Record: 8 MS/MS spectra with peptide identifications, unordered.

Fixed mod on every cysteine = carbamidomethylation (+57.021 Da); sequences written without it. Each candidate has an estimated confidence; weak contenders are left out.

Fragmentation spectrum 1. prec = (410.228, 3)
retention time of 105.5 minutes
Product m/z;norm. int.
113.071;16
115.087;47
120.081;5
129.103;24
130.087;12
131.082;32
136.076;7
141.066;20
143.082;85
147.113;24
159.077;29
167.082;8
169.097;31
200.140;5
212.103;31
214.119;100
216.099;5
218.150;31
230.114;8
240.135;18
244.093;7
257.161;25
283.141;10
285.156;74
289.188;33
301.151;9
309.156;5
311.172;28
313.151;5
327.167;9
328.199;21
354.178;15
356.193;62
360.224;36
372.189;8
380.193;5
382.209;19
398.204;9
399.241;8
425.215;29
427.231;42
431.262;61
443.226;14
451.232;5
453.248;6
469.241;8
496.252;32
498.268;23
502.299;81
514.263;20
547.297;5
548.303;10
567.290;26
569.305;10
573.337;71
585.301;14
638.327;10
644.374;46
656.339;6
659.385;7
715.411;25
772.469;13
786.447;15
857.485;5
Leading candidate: ASAAAAAAAAAAAAAK
Posterior probability: 0.99
Annotated peaks: 115.087 [int. AA-CO], 129.103 [y1-H2O], 130.087 [y1-NH3], 131.082 [a2], 141.066 [b2-H2O], 143.082 [int. AA], 147.113 [y1], 159.077 [b2], 200.140 [y2-H2O], 212.103 [b3-H2O], 214.119 [int. AAA], 218.150 [y2], 230.114 [b3], 283.141 [b4-H2O], 285.156 [int. AAAA], 289.188 [y3], 301.151 [b4], 354.178 [b5-H2O], 360.224 [y4], 372.189 [b5], 425.215 [b6-H2O], 431.262 [y5], 443.226 [b6], 496.252 [b7-H2O], 502.299 [y6], 514.263 [b7], 567.290 [b8-H2O], 573.337 [y7], 585.301 [b8], 638.327 [b9-H2O], 644.374 [y8], 656.339 [b9], 715.411 [y9], 786.447 [y10], 857.485 [y11]

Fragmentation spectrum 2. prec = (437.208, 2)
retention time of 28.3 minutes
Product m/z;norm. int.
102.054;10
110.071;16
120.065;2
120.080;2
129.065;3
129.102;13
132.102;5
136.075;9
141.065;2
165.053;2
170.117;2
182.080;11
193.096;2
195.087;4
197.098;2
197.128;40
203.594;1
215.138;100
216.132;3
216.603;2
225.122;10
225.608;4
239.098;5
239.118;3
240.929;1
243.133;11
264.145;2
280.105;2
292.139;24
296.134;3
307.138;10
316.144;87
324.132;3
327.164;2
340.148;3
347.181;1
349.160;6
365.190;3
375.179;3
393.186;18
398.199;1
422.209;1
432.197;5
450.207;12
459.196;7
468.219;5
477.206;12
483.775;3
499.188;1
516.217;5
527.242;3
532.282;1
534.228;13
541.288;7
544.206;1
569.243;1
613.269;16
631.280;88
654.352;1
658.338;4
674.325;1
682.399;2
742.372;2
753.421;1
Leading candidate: ELPGHTGY
Posterior probability: 0.99
Annotated peaks: 102.054 [a1], 110.071 [imm H], 136.075 [imm Y], 182.080 [y1], 195.087 [int. GH], 215.138 [a2], 225.122 [b2-H2O], 239.098 [y2], 243.133 [b2], 292.139 [int. PGH], 296.134 [int. GHT], 307.138 [y6-H2O++], 316.144 [y6++], 340.148 [y3], 393.186 [int. PGHT], 450.207 [int. PGHTG], 459.196 [y4-H2O], 477.206 [y4], 516.217 [y5-H2O], 534.228 [y5], 613.269 [y6-H2O], 631.280 [y6], 674.325 [b7-H2O]

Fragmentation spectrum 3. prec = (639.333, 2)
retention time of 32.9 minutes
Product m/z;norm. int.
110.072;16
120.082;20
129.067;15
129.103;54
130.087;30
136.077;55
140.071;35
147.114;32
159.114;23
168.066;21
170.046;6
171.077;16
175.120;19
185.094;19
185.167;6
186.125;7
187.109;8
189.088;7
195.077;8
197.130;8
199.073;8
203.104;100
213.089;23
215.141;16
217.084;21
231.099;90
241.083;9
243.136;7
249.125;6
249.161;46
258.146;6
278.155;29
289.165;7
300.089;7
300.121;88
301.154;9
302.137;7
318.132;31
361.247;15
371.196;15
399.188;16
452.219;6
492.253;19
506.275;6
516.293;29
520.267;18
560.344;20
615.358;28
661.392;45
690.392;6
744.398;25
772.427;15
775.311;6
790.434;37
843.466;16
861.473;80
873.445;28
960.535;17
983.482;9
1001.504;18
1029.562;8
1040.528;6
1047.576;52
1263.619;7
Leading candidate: TESVAETAQTIK
Posterior probability: 0.90
Annotated peaks: 129.103 [y1-H2O], 130.087 [y1-NH3], 147.114 [y1], 159.114 [int. SV-CO], 187.109 [int. SV], 189.088 [int. ES-CO], 197.130 [int. TI-H2O], 199.073 [int. ES-H2O], 203.104 [a2], 213.089 [b2-H2O], 215.141 [int. TI], 217.084 [int. ES], 231.099 [b2], 258.146 [int. SVA], 300.121 [b3-H2O], 301.154 [int. TAQ], 302.137 [int. AET], 318.132 [b3], 361.247 [y3], 399.188 [b4-H2O], 560.344 [y5], 661.392 [y6], 772.427 [y7-H2O], 790.434 [y7], 843.466 [y8-H2O], 861.473 [y8], 960.535 [y9], 1029.562 [y10-H2O], 1047.576 [y10]

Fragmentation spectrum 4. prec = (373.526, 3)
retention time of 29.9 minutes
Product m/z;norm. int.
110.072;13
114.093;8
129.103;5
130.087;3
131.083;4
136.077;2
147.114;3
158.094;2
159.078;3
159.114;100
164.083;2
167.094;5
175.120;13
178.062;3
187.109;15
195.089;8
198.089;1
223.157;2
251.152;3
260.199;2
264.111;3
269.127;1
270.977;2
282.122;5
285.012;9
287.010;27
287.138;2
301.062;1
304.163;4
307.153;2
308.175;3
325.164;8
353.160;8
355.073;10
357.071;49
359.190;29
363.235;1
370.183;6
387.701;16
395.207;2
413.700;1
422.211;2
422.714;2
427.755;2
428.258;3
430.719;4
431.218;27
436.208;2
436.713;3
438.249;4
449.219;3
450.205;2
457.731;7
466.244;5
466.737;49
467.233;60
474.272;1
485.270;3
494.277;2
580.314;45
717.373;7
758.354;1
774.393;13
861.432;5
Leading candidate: SVASGHLYER
Posterior probability: 0.99
Annotated peaks: 110.072 [imm H], 131.083 [int. AS-CO], 136.077 [imm Y], 158.094 [y1-NH3], 159.078 [int. AS], 159.114 [a2], 167.094 [int. GH-CO], 175.120 [y1], 187.109 [b2], 195.089 [int. GH], 223.157 [int. HL-CO], 251.152 [int. HL], 264.111 [int. SGH-H2O], 282.122 [int. SGH], 287.138 [y2-NH3], 304.163 [y2], 308.175 [int. GHL], 353.160 [int. ASGH], 359.190 [y5++], 387.701 [y6++], 395.207 [int. SGHL], 422.211 [y7-H2O++], 431.218 [y7++], 449.219 [y3-H2O], 450.205 [y3-NH3], 457.731 [y8-H2O++], 466.737 [y8++], 467.233 [y3], 580.314 [y4], 717.373 [y5], 774.393 [y6], 861.432 [y7]

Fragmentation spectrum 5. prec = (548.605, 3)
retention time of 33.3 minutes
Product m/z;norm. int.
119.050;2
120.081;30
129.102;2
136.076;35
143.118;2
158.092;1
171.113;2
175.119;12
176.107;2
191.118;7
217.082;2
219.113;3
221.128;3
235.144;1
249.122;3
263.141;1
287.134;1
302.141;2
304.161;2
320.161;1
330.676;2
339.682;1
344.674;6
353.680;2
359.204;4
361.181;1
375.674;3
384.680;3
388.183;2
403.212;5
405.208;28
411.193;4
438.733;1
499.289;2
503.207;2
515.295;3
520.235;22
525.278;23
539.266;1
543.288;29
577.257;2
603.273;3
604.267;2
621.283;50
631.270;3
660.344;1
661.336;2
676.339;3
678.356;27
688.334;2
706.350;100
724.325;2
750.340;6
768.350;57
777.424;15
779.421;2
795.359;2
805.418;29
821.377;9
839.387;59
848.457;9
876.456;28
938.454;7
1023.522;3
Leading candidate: RTTPSYVAFTDTER
Posterior probability: 0.99
Annotated peaks: 120.081 [imm F], 136.076 [imm Y], 143.118 [int. VA-CO], 158.092 [y1-NH3], 171.113 [int. VA], 175.119 [y1], 191.118 [int. AF-CO], 217.082 [int. TD], 219.113 [int. AF], 221.128 [int. FT-CO], 249.122 [int. FT], 263.141 [b5-H2O++], 287.134 [y2-NH3], 302.141 [y5-H2O++], 304.161 [y2], 320.161 [int. AFT], 344.674 [b6-H2O++], 353.680 [b6++], 359.204 [b3], 375.674 [y6-H2O++], 384.680 [y6++], 388.183 [y3-NH3], 403.212 [b7++], 405.208 [y3], 411.193 [y7-H2O++], 438.733 [b8++], 503.207 [y4-NH3], 515.295 [a5], 520.235 [y4], 525.278 [b5-H2O], 543.288 [b5], 603.273 [y5-H2O], 621.283 [y5], 678.356 [a6], 688.334 [b6-H2O], 706.350 [b6], 750.340 [y6-H2O], 768.350 [y6], 777.424 [a7], 805.418 [b7], 821.377 [y7-H2O], 839.387 [y7], 848.457 [a8], 876.456 [b8], 938.454 [y8], 1023.522 [b9]

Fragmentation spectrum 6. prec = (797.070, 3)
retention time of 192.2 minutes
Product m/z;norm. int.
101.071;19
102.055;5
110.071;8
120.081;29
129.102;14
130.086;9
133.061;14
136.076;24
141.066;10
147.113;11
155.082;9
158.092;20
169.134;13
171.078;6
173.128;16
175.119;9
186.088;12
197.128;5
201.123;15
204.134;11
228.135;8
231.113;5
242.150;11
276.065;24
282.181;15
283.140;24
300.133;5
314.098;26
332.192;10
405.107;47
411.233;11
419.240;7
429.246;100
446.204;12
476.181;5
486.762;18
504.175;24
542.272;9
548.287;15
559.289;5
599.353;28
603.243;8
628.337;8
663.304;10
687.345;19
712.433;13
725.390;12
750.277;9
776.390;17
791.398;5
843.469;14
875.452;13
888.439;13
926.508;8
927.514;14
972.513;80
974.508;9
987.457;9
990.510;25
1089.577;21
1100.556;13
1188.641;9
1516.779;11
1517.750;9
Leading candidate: KGPEEKKDCEVVM(+15.99)MIGLPGAGK
Posterior probability: 0.85
Other possibilities: KGPEEKKDCEVVMM(+15.99)IGLPGAGK 0.05
Annotated peaks (top candidate): 102.055 [imm E], 129.102 [y1-H2O], 130.086 [y1-NH3], 147.113 [y1], 186.088 [int. GAG], 204.134 [y2], 283.140 [int. PGAG], 332.192 [y4], 405.107 [int. DCE], 429.246 [y5], 504.175 [int. DCEV], 599.353 [y7], 712.433 [y8], 791.398 [precursor-NH3+++], 843.469 [y9], 926.508 [y10-CH4SO], 990.510 [y10], 1089.577 [y11], 1188.641 [y12]

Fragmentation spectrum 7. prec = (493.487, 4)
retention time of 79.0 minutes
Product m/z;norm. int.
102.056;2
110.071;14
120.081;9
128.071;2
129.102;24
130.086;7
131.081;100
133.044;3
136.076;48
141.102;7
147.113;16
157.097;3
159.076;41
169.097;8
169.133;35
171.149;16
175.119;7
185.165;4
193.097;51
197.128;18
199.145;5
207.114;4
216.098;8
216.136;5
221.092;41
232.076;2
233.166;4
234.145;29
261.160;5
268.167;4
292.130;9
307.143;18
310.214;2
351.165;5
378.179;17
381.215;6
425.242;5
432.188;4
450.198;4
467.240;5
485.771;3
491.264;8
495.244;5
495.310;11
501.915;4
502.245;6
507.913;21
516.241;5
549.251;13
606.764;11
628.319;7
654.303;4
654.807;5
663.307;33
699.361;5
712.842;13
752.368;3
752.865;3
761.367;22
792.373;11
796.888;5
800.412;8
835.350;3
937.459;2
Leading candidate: SAGYAPVLDCHTAHIACK
Posterior probability: 0.99
Annotated peaks: 110.071 [imm H], 129.102 [y1-H2O], 130.086 [y1-NH3], 131.081 [a2], 133.044 [imm C(cam)], 136.076 [imm Y], 141.102 [int. AP-CO], 147.113 [y1], 159.076 [b2], 169.097 [int. AP], 169.133 [int. PV-CO], 193.097 [int. GY-CO], 197.128 [int. PV], 216.098 [b3], 221.092 [int. GY], 232.076 [int. AC], 268.167 [int. APV], 292.130 [int. AGY], 307.143 [y2], 310.214 [int. PVL], 378.179 [y3], 425.242 [int. PVLD], 432.188 [b5-H2O], 450.198 [b5], 491.264 [y4], 507.913 [y13+++], 549.251 [y9++], 606.764 [y10++], 628.319 [y5], 654.303 [y11-H2O++], 654.807 [y11-H2O++ M+1], 663.307 [y11++], 699.361 [y6], 712.842 [y12++], 752.368 [y13-H2O++], 752.865 [y13-H2O++ M+1], 761.367 [y13++], 796.888 [y14++], 800.412 [y7], 937.459 [y8]

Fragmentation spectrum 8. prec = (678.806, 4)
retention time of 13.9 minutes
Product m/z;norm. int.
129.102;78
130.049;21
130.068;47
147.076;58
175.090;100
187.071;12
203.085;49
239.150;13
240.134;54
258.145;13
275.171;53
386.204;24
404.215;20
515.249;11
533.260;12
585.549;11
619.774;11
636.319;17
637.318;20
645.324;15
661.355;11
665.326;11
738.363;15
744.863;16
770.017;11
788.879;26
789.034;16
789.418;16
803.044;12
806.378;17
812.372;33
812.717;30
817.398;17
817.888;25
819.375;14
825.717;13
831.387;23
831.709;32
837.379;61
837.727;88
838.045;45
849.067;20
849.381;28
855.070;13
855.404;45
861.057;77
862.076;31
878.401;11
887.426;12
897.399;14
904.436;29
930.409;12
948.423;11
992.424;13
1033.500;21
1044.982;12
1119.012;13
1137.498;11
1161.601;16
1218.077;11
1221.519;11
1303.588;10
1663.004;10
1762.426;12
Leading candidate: MASEREGSGSSGTGEQKEDQKEEKQ
Posterior probability: 0.99
Annotated peaks: 130.049 [y1-NH3], 147.076 [y1], 175.090 [a2], 187.071 [int. EG], 203.085 [b2], 258.145 [y2-NH3], 275.171 [y2], 386.204 [y3-H2O], 404.215 [y3], 515.249 [y4-H2O], 533.260 [y4], 636.319 [y10-H2O++], 645.324 [y10++], 661.355 [y5], 738.363 [y12++], 788.879 [y13++], 789.418 [y6], 817.398 [y14++], 837.379 [y23+++], 861.057 [y24+++], 887.426 [y7-NH3], 904.436 [y7], 992.424 [b10], 1033.500 [y8]

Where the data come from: Sample: Homo sapiens. The spectra were recorded with HCD fragmentation.